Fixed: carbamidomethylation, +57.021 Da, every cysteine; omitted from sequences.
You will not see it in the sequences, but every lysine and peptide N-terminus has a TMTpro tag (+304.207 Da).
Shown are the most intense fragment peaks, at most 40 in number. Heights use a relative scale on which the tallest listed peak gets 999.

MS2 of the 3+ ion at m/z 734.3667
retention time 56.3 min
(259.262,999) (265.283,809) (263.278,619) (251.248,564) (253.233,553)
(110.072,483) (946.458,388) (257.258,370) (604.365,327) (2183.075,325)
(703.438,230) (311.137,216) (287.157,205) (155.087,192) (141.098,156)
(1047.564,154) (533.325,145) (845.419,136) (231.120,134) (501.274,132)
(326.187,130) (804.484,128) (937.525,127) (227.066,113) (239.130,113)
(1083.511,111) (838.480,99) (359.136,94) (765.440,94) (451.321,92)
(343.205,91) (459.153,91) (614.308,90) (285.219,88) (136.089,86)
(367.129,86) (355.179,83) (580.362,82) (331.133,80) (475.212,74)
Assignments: 343.21 -> y3, 501.27 -> y5, 845.42 -> y8, 946.46 -> y9, 1083.51 -> y10, 533.33 -> b2, 604.37 -> b3, 703.44 -> b4, 804.48 -> b5, 1047.56 -> b7, 326.19 -> y3-NH3, 110.07 -> H immonium
Proposed sequence: EVAVTQDAHTTQDASPAR
Probability: 90%
Modified residues: only the fixed ones
Theoretical neutral mass: 2200.1045 Da
Error: -11.9 ppm
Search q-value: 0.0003
Neutral mass: 2200.078 Da
Residues whose order the peaks leave open: E1-V2, Q6-D7, T11-D13, A14-S15, P16-R18

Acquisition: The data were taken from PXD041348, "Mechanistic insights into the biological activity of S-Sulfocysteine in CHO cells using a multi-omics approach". Sample species: Cricetulus griseus. Conditions of this sample: run type: fraction series; strain: CHO-K1 GS; material: cells; extract: tryptic peptides, high pH reversed-phase fraction; fraction: fraction 1. Protease: trypsin. Instrument: timsTOF Pro.